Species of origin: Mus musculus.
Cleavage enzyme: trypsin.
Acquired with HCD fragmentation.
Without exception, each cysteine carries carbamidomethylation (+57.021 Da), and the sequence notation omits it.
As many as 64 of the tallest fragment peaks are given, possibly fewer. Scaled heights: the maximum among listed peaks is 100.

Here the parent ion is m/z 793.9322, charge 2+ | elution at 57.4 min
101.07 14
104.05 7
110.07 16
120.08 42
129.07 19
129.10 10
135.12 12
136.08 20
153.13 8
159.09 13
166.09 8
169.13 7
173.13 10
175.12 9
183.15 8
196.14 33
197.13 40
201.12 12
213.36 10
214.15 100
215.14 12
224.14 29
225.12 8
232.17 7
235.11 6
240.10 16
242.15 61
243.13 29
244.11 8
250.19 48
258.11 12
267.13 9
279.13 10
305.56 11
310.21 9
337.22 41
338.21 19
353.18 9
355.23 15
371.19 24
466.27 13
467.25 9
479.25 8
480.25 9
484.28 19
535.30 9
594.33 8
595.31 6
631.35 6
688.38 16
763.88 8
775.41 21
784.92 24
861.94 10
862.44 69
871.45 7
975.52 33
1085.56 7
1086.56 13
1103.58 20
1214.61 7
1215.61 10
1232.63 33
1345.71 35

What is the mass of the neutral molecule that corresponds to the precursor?
M = (m/z − 1.00728) × 2 = 1585.850 Da.

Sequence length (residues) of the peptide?
14 residues.

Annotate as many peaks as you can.
153.13 y1, 250.19 y2, 337.22 y3, 631.35 y5, 688.38 y6, 775.41 y7, 862.44 y8, 975.52 y9, 1232.63 y11, 1345.71 y12, 242.15 b2, 355.23 b3, 484.28 b4, 1103.58 b10, 135.12 y1-H2O, 232.17 y2-H2O, 1214.61 y11-H2O, 1215.61 y11-NH3, 224.14 b2-H2O, 225.12 b2-NH3, 338.21 b3-NH3, 466.27 b4-H2O, 467.25 b4-NH3, 594.33 b5-H2O, 595.31 b5-NH3, 1085.56 b10-H2O, 1086.56 b10-NH3, 101.07 a1, 214.15 a2, 784.92 precursor-H2O^2, 173.13 int LS-CO, 201.12 int LS, 215.14 int IE-CO, 235.11 int FS, 240.10 int EQ-H2O, 243.13 int IE, 258.11 int EQ, 353.18 int IEQ-H2O, 371.19 int IEQ, 120.08 immonium F

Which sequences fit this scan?
QIIEQLSSGFFSPK(+6)
Estimated confidence: 99%